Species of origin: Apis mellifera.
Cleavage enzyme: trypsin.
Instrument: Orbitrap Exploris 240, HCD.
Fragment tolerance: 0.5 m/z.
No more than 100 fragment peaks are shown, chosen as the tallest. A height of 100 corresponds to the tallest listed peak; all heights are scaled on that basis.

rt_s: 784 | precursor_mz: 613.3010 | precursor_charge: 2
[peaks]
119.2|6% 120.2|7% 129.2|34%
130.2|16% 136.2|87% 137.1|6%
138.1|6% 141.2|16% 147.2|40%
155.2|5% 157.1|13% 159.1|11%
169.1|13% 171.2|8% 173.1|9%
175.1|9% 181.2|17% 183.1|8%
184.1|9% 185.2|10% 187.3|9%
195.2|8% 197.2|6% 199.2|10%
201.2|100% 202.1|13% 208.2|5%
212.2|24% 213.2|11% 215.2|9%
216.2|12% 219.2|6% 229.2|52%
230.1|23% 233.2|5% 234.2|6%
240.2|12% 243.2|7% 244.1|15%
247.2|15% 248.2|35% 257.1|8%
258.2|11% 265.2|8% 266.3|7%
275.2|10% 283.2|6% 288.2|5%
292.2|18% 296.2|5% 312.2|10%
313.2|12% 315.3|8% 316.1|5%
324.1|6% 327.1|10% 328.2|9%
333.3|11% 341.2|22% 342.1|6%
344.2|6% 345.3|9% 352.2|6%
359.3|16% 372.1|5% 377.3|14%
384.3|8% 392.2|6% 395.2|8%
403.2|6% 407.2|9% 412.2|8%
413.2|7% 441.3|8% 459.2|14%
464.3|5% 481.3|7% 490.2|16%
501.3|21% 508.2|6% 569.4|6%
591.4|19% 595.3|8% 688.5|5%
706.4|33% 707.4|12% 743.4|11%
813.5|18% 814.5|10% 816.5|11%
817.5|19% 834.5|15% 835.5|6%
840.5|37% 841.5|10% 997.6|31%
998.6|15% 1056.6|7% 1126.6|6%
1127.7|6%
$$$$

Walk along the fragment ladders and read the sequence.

The uncharged mass of the precursor at m/z 613.3010 (2+) is 1224.587 Da.

y series (read from the C-terminus; start 19.018, water plus a proton):
y1 147.2: +128.2 = K/Q
y2 248.2: +101.0 = T
y3 377.3: +129.1 = E
y4 490.2: +112.9 = L/I
y5 591.4: +101.2 = T
y6 706.4: +115.0 = D
y7 834.5: +128.1 = K/Q
y8 997.6: +163.1 = Y
y9 1126.6: +129.0 = E
What remains between the final y ion and the whole peptide (MH+)? 99.0 = V

b ladder (N-terminus first), start = proton (1.007):
b2 229.2: +228.2 = a gap (could be D + L/I, or E + V, or M + P, or N + N, in either order)
b3 392.2: +163.0 = Y

The matched peptide is VEYQDTLETK, calculated mass 1224.587 Da. The steps do not tell L from I or K from Q, so the letters chosen there are not shown by the ladders.

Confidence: firm, 99%
Fragment ions: y1 at 147.2; y2 at 248.2; y3 at 377.3; y4 at 490.2; y5 at 591.4; y5 2+ at 296.2; y6 at 706.4; y7 at 834.5; y8 at 997.6; y9 at 1126.6; b2 at 229.2; b3 at 392.2; y1-H2O at 129.2; y6-H2O at 688.5; y7-NH3 at 817.5; a2 at 201.2; Y immonium at 136.2; y6 13C at 707.4; y7 13C at 835.5; y8 13C at 998.6